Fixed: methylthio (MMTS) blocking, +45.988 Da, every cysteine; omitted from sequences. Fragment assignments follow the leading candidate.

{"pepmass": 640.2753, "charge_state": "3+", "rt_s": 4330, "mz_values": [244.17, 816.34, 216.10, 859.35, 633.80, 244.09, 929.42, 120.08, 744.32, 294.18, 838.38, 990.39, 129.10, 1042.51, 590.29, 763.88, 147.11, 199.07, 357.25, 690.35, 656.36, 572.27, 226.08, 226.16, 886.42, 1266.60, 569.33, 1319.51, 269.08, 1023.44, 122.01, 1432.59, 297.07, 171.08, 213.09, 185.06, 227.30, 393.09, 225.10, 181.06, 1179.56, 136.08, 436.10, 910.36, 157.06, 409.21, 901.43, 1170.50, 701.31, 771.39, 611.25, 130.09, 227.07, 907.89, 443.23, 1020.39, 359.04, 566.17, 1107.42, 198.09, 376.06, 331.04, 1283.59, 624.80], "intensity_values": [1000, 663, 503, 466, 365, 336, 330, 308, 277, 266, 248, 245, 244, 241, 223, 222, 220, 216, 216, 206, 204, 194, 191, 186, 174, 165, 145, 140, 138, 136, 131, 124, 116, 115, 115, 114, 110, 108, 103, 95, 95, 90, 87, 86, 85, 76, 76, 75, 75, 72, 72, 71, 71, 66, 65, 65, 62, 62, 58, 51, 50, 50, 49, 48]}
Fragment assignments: b3-18^2+ 120.08 | y1-18 129.10 | y1-17 130.09 | imm Y 136.08 | y1 147.11 | int. GAD 244.09 | y2 294.18 | y3 409.21 | b5 443.23 | b6 572.27 | b7 701.31 | y6 744.32 | b8 816.34 | y7 859.35 | a9 901.43 | b9 929.42 | y8 990.39
Peptide: KAGADEEDLMDGDYDFK
Assignment confidence: good, 90%
Mods: none
Formula: C81H119N19O33S
Theoretical neutral mass: 1917.7938 Da
Bond coverage: 10 of 16
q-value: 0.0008
Residues whose order the peaks leave open: K1-D5, G12-Y14

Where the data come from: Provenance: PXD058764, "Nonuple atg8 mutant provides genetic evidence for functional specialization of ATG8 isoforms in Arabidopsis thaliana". Sample species: Arabidopsis thaliana. Recorded for this sample: strain: Col-0; material: seedlings, 7-day-old; extract: streptavidin pull-down of biotinylated proteins, on-bead trypsin digest. Enzymatic digestion was performed using trypsin. How were the spectra acquired? On Orbitrap Exploris 480, using HCD.